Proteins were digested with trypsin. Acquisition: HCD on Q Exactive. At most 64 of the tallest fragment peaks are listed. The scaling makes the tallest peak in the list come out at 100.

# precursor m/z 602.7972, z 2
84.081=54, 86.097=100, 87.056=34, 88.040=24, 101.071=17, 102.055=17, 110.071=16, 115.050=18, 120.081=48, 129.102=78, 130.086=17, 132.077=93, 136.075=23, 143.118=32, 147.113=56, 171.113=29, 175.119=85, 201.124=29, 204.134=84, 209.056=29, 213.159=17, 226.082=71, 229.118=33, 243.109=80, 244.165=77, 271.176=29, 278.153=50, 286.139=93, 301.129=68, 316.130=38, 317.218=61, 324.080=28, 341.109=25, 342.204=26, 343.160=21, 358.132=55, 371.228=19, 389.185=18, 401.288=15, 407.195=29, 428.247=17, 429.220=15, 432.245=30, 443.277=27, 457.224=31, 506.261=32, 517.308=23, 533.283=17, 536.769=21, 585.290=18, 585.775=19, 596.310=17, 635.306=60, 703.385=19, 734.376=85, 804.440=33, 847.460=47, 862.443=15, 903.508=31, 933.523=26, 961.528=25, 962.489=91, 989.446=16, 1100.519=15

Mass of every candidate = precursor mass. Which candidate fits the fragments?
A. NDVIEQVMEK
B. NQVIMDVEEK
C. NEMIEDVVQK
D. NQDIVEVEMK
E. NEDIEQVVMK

NQDIVEVEMK, listed as D. The b and y ions that match come to 3 for A, 3 for B, 1 for C, 10 for D and 2 for E.

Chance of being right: 0.99
Fragment assignments:
* 86.097 = imm L/I
* 962.489 = y8
* 734.376 = y6
* 243.109 = b2
* 129.102 = y1-H2O
* 226.082 = b2-NH3
* 635.306 = y5
* 147.113 = y1
* 358.132 = b3
* 84.081 = imm K-NH3
* 278.153 = y2
* 847.460 = y7
* 87.056 = a1
* 506.261 = y4
* 407.195 = y3
* 342.204 = internal-IVE
* 341.109 = b3-NH3
* 88.040 = imm D
* 536.769 = y9-H2O++
* 389.185 = y3-H2O
* 130.086 = y1-NH3
* 102.055 = imm E
* 101.071 = imm Q